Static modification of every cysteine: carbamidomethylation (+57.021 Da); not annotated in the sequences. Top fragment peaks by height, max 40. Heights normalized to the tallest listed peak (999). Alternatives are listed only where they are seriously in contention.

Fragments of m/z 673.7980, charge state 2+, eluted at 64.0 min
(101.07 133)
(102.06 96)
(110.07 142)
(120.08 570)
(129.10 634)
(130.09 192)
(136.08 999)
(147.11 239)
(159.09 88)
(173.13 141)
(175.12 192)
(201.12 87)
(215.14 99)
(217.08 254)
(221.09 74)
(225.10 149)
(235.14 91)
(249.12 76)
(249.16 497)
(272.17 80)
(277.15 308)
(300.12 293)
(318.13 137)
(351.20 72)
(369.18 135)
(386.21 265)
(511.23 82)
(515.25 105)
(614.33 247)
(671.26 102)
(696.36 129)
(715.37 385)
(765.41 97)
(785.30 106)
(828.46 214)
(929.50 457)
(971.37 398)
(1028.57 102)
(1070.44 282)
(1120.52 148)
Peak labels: y1 = 147.11, y3 = 351.20, y4 = 511.23, y5 = 671.26, y6 = 785.30, y8 = 971.37, y9 = 1070.44, b2 = 277.15, y1-H2O = 129.10, y1-NH3 = 130.09, a2 = 249.16, imm(E) = 102.06, imm(F) = 120.08, imm(Y) = 136.08
Peptide: LYVGENCCFGK - high
PTMs: only the fixed ones
Precursor mass error: +1.4 ppm
Matched intensity: 51%
Protein match: Protein SSUH2 homolog (MEDL_7578, A0A8S3QBH7)
Position in protein: 97-107
Neutral mass: 1345.581 Da
Residues whose order the peaks leave open: L1-Y2, G4-E5, F9-G10

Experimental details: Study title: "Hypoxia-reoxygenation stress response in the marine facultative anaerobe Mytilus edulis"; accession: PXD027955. The sample was taken from Mytilus edulis. Digestion was done with trypsin. The experiment used Q Exactive as its mass spectrometer.